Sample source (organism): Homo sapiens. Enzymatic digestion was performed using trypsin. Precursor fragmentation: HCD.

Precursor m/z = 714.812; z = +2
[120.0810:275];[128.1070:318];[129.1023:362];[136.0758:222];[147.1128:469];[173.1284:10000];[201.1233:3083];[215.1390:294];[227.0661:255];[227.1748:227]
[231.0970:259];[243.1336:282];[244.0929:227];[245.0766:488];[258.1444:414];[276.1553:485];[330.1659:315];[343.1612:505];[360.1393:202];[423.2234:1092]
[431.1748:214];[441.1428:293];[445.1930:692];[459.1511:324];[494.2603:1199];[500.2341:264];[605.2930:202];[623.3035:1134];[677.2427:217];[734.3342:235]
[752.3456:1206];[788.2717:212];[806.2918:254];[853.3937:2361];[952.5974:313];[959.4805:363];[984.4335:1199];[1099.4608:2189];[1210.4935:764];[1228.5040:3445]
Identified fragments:
  120.0810 imm(F)
  129.1023 y1-H2O+
  147.1128 y1+
  173.1284 a2+
  201.1233 b2+
  215.1390 int(IE-CO)
  227.0661 int(ED-H2O)
  231.0970 int(TE)
  243.1336 int(IE)
  245.0766 int(ED)
  258.1444 y2-H2O+
  276.1553 y2+
  330.1659 b3+
  360.1393 int(TEE)
  423.2234 y3+
  431.1748 int(TEEA)
  445.1930 b4+
  494.2603 y4+
  605.2930 y5-H2O+
  623.3035 y5+
  734.3342 y6-H2O+
  752.3456 y6+
  853.3937 y7+
  984.4335 y8+
  1099.4608 y9+
  1210.4935 y10-H2O+
  1228.5040 y10+
Best candidate: SIEDMTEEAFQ(deam)K
Probability: 0.99
Explained intensity: 90%
Bond coverage: 10 of 11
Precursor neutral mass: 1427.609 Da